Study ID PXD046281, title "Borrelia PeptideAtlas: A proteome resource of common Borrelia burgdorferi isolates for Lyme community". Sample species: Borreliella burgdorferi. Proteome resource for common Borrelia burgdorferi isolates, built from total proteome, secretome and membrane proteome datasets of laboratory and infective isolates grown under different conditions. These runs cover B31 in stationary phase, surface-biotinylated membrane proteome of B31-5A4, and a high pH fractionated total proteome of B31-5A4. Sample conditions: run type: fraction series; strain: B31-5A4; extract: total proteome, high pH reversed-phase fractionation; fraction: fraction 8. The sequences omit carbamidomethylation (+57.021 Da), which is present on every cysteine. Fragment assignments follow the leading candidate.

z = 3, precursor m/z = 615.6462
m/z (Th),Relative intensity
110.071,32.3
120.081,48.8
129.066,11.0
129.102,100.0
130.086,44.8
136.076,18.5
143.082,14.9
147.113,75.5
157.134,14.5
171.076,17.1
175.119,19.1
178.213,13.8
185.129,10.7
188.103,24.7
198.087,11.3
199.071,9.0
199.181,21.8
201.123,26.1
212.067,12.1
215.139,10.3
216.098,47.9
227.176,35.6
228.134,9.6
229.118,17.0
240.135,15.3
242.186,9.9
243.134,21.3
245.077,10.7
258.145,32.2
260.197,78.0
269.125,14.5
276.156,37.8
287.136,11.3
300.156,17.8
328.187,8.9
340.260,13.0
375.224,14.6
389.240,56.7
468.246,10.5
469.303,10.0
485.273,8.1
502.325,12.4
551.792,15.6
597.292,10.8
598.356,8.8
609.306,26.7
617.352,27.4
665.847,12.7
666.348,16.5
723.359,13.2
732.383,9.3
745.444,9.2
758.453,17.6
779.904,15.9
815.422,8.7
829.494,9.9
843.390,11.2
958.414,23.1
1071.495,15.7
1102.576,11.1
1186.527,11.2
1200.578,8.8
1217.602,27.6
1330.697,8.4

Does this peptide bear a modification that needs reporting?
Yes, it carries deamidation on N7.

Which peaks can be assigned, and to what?
y1 (147.113); y2 (260.197); y3 (375.224); y5 (617.352); y6 (745.444); y9 (1102.576); y9^2 (551.792); y10 (1217.602); y10^2 (609.306); y11 (1330.697); y11^2 (665.847); y12^2 (723.359); y13^2 (779.904); y14^2 (815.422); b2 (216.098); b3 (287.136); y1-H2O (129.102); y1-NH3 (130.086); y2-H2O (242.186); y10-NH3 (1200.578); b2-H2O (198.087); b2-NH3 (199.071); b3-H2O (269.125); a2 (188.103); int ALD (300.156); y11^2 isotope (666.348)

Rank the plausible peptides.
* NTALDLN[Deamidated]NNEKEIDLK, 0.95

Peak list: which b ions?
b2 and b3.